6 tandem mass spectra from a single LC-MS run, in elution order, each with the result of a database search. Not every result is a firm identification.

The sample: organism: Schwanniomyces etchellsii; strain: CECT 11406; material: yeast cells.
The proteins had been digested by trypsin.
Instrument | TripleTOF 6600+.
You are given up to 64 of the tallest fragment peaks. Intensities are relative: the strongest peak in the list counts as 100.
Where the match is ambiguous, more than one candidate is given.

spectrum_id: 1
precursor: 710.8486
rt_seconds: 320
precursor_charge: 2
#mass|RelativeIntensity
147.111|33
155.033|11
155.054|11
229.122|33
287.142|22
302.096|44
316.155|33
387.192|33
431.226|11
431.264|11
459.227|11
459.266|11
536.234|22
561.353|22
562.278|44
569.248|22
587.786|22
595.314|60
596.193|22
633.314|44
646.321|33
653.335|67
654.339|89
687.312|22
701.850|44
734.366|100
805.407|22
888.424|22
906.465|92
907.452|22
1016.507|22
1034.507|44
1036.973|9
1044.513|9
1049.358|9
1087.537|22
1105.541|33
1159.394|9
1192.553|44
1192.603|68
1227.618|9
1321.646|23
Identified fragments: 147.111 -> y1 +K, 562.278 -> y6, 633.314 -> y7 +A, 734.366 -> y8 +T, 805.407 -> y9 +A, 906.465 -> y10 +T, 1034.507 -> y11 +Q, 1105.541 -> y12 +A, 1192.603 -> y13 +S, 1321.646 -> y14 +E, 229.122 -> b2 +VE, 316.155 -> b3 +S, 387.192 -> b4 +A, 1016.507 -> y11-H2O, 1087.537 -> y12-H2O, 587.786 -> y13-H2O²⁺, 701.850 -> prec-H2O²⁺
Call: VESAQTATAGSEAAK
Est. probability: 0.99
Other possibilities: none close
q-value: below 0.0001

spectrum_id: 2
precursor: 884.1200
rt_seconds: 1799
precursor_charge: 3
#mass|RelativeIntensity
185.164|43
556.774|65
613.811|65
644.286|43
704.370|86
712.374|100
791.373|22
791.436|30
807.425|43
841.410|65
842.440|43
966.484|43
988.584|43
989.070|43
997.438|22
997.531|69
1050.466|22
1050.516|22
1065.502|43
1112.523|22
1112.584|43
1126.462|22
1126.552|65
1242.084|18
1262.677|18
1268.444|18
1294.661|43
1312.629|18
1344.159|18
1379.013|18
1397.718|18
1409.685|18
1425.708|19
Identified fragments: 712.374 -> y6, 841.410 -> y7 +E, 1126.552 -> y10 +EGV, 1425.708 -> y13 +SIV, 1112.523 -> b10, 556.774 -> b10²⁺, 1312.629 -> b12 +IS, 1294.661 -> b12-H2O, 704.370 -> b13-H2O²⁺, 644.286 -> int PSTQTE
Call: HAIPSTQTEFISIVEGVEPSQQPR
Est. probability: 0.90
Other possibilities: none close
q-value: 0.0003

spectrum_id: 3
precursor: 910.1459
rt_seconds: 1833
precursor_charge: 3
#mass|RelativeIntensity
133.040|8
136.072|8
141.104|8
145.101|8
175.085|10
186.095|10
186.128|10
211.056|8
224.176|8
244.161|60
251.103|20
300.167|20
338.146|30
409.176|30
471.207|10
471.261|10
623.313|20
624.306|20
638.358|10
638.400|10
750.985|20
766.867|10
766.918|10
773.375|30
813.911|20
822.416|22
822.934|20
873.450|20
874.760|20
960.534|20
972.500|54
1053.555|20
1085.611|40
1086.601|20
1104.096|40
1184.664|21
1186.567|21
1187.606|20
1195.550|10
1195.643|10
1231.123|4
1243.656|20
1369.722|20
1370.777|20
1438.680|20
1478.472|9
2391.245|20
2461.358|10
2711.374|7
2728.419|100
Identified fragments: 244.161 -> y2 +PK, 873.450 -> y8, 972.500 -> y9 +V, 1085.611 -> y10 +I, 1184.664 -> y11 +V, 1369.722 -> y13 +GQ, 822.416 -> b15²⁺, 1186.567 -> b10-NH3, 813.911 -> b15-NH3²⁺, 2728.419 -> prec
Call: DRGKPFQC[Carbamidomethyl]TIGVGQVIVGWDTGIPK
Est. probability: 0.90
Other possibilities: none close
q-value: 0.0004

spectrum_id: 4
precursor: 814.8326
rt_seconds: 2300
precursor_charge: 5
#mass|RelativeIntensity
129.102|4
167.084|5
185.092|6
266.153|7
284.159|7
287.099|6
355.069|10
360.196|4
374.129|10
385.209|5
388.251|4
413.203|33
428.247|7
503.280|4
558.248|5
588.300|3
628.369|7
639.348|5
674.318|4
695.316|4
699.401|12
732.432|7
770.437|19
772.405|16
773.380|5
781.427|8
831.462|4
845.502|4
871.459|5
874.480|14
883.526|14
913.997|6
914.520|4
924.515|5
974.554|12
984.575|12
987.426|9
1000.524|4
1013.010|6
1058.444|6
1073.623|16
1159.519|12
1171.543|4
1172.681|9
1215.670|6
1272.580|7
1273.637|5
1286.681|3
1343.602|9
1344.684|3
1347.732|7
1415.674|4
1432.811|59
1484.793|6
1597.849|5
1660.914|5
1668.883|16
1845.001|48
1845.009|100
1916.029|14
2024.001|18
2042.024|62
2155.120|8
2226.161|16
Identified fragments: 388.251 -> y4, 503.280 -> y5 +D, 732.432 -> y7 +TK, 845.502 -> y8 +L, 974.554 -> y9 +E, 1073.623 -> y10 +V, 1172.681 -> y11 +V, 1432.811 -> y13 +PY, 781.427 -> y14²⁺ +E, 1660.914 -> y15 +V, 874.480 -> y16²⁺ +S, 1845.001 -> y17 +P, 1916.029 -> y18 +A, 639.348 -> y18³⁺, 772.405 -> y22³⁺, 428.247 -> b4, 628.369 -> b6 +SL, 699.401 -> b7 +A, 770.437 -> b8 +A, 883.526 -> b9 +L, 984.575 -> b10 +T, 1347.732 -> b13 +AYE, 1484.793 -> b14 +H, 1597.849 -> b15 +I, 1668.883 -> b16 +A, 2042.024 -> b20, 2155.120 -> b21 +L, 2226.161 -> b22 +A, 129.102 -> y1-H2O, 913.997 -> y17-H2O²⁺, 2024.001 -> b20-H2O, 1013.010 -> b20-NH3²⁺, 185.092 -> int PS, 284.159 -> int PSV, 287.099 -> int GND, 374.129 -> int SGND, 413.203 -> int PSVE, 588.300 -> int PYVVE
Call: KAEVSLAALTAYEHIASGNDLAPSVEPYVVELTKDVAAK
Est. probability: 0.99
Other possibilities: none close
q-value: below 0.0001

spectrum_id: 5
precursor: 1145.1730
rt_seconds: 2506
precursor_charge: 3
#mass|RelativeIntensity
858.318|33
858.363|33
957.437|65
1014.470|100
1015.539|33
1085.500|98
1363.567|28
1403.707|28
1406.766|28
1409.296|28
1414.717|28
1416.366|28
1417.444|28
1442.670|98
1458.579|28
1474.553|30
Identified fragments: 957.437 -> y7, 1014.470 -> y8 +G, 1085.500 -> y9 +A, 1442.670 -> y12 +DEI, 1363.567 -> b11
Call: FQQDDAHIFC[Carbamidomethyl]TEEQIEDEIAGC[Carbamidomethyl]FDFLQK
Est. probability: 0.60
Other possibilities: none close

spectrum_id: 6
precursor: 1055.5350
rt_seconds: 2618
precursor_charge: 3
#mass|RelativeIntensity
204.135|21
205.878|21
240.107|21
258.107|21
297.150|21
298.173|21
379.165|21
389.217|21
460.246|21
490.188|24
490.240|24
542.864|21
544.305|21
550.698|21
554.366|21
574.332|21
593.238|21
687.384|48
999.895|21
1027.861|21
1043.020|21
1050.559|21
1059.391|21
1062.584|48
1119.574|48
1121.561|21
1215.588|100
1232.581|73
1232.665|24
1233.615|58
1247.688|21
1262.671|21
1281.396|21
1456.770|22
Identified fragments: 389.217 -> y3 +VDR, 460.246 -> y4 +A, 687.384 -> y6 +NI, 1119.574 -> y10, 1233.615 -> y11 +N, 379.165 -> b3 +QYS, 1232.581 -> b11, 1215.588 -> y11-H2O, 258.107 -> int EQ
Call: QYSPLSAEEQVPVIYAGVNGFLDNIAVDR
Est. probability: 0.90
Other possibilities: none close
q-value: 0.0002